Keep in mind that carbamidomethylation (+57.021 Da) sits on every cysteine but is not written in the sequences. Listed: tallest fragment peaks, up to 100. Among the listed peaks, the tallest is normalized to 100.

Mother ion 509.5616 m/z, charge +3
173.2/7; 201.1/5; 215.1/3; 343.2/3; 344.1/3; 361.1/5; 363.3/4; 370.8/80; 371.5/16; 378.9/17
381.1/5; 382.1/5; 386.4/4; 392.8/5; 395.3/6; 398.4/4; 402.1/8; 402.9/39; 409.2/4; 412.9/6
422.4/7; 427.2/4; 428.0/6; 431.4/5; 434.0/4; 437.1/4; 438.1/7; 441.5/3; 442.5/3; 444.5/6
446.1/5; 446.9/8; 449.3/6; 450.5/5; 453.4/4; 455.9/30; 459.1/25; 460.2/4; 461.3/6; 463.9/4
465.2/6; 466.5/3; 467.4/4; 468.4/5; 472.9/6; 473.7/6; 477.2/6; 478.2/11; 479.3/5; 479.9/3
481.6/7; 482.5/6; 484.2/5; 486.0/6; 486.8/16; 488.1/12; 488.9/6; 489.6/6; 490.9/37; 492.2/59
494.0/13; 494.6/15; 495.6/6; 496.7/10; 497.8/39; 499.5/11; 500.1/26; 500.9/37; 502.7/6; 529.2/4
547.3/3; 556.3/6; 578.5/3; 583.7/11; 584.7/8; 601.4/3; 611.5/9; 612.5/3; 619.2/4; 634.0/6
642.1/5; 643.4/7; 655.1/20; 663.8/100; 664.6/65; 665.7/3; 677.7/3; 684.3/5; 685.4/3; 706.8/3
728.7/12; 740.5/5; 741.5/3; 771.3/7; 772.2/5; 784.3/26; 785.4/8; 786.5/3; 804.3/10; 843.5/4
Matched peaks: 684.3 y(6), 771.3 y(7) +S, 500.9 y(10)^2 +SAA, 663.8 y(14)^2, 201.1 b(2) +TV, 378.9 b(9)^2, 843.5 b(10) +S, 496.7 b(11)-H2O^2, 772.2 y(7) iso1
Plausible peptides:
#1 TVTGAPSAASS(+79.97)PGESK (80%)
#2 TVTGAPSAASSPGES(+79.97)K (5%)
Neutral mass: 1525.663 Da

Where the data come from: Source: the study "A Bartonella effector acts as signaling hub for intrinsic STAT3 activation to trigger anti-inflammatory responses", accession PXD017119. This sample is of Mus musculus origin. Recorded for this sample: strain: JAWS II; extract: TiO2 phosphopeptide enrichment. Data acquired on LTQ Orbitrap Elite. Fragment masses are of low resolution, good to about 0.5 m/z.